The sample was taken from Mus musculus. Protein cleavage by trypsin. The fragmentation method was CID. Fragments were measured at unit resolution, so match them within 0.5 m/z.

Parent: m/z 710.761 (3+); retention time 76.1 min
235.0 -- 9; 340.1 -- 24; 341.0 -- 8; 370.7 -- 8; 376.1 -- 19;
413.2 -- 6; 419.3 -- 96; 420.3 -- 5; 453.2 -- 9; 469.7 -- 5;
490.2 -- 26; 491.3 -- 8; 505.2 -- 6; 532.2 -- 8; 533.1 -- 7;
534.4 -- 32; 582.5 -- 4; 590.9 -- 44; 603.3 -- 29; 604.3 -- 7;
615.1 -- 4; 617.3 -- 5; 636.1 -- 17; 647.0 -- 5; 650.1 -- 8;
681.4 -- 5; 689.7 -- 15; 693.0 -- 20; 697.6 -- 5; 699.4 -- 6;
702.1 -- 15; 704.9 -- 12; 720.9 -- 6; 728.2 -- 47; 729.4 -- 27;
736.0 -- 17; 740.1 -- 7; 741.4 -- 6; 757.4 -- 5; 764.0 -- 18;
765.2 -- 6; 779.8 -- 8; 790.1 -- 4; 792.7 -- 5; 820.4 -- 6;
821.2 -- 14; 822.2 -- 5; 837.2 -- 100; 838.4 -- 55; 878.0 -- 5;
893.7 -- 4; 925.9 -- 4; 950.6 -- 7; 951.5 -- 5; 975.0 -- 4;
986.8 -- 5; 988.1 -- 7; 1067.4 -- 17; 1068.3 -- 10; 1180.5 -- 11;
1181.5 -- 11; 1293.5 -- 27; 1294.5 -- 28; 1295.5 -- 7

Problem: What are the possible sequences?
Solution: (+229.16)-PSSNIPIELIPHINK(+229.16) - 0.99

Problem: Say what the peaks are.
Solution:
ion	m/z
y4 2+	370.7
y1	376.1
y5 2+	419.3
b7 2+	469.7
y2	490.2
y2 iso1	491.3
y7 2+	532.2
b8 2+	534.4
b9 2+	590.9
y3	603.3
y3 iso1	604.3
b4	615.1
y10-H2O 2+	693.0
y10 2+	702.1
precursor-H2O 3+	704.9
b5	728.2
b5 iso1	729.4
y5-NH3	820.4
b13 2+	821.2
y5	837.2
b14 2+	878.0
y6	950.6
y6 iso1	951.5
b8	1067.4
b8 iso1	1068.3
b9	1180.5
b9 iso1	1181.5
b10	1293.5

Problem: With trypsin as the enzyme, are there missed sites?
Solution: None.

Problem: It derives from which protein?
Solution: Centrosomal protein of 170 kDa (Cep170, Q6A065), residues 835 to 849.

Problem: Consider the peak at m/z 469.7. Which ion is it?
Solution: At m/z 469.7 the ion is b7 2+, which denotes the first 7 residues (PSSNIPI), charge 2+.